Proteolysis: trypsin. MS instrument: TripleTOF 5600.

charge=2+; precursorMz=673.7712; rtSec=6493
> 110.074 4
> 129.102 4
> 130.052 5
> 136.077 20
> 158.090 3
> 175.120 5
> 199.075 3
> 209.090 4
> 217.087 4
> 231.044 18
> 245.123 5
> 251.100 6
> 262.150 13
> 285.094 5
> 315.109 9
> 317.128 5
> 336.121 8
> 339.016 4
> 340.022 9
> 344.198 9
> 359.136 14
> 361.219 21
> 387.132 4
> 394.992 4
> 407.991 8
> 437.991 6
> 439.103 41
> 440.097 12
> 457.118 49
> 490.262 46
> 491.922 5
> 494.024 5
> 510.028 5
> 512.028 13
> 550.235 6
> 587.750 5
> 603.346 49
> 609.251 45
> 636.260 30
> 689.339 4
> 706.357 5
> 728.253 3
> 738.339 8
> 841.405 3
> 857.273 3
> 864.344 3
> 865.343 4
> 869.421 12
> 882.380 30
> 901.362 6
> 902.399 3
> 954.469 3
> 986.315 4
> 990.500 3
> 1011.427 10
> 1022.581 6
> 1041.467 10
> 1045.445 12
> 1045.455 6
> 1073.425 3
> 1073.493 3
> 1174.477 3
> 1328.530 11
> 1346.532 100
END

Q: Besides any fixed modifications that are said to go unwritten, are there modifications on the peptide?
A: Yes, the following: glutathionylation on C4.

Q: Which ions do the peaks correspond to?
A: 136.077 is imm Y, 158.090 is y(1)-NH3, 175.120 is y(1), 245.123 is y(2)-NH3, 262.150 is y(2), 336.121 is b(3), 344.198 is y(3)-NH3, 361.219 is y(3), 490.262 is y(4), 587.750 is y(7)++, 603.346 is y(5), 636.260 is y(8)-H2O++, 857.273 is b(5), 986.315 is b(6), 1011.427 is y(6), 1174.477 is y(7), 1346.532 is p

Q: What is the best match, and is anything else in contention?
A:
* GDYC(gsh)IEVSR | fairly confident

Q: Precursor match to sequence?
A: Computed m/z 673.7712, giving 0.0 ppm error.

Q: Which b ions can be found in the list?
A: b3, b5 and b6.